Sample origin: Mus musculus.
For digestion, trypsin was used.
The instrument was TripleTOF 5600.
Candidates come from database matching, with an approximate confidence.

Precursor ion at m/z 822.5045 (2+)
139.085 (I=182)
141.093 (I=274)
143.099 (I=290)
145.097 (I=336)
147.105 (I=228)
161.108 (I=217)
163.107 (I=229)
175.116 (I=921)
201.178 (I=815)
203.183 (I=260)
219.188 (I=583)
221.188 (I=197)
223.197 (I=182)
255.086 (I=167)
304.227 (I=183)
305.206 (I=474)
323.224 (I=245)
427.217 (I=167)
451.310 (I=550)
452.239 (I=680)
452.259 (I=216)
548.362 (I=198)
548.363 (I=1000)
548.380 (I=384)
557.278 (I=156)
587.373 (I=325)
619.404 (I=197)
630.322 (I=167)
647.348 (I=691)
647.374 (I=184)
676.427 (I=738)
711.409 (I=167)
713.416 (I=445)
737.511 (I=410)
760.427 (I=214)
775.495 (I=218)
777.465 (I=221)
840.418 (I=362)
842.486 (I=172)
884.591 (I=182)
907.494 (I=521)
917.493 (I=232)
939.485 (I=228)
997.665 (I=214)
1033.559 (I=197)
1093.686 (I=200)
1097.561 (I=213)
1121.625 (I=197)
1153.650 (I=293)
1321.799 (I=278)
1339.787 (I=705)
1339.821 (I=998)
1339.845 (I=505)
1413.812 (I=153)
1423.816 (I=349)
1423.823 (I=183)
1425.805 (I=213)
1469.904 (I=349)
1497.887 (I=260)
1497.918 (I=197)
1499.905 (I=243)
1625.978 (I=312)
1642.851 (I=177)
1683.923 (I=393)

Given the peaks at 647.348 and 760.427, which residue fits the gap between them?
Observed 113.079, residue mass 113.084, matched to leucine or isoleucine (L/I).

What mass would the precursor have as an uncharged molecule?
Take the m/z, subtract 1.00728, multiply what remains by 2, and you get 1642.994 Da.

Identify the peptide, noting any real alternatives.
[iTRAQ8plex]-K[iTRAQ8plex]FLPLFDR (85%); else another sequence or form (15%)

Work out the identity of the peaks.
175.116 is y1, 647.348 is y5, 760.427 is y6, 907.494 is y7, 737.511 is b1, 884.591 is b2, 997.665 is b3, 1469.904 is b7, 630.322 is y5-17

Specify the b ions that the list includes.
b1, b2, b3 and b7.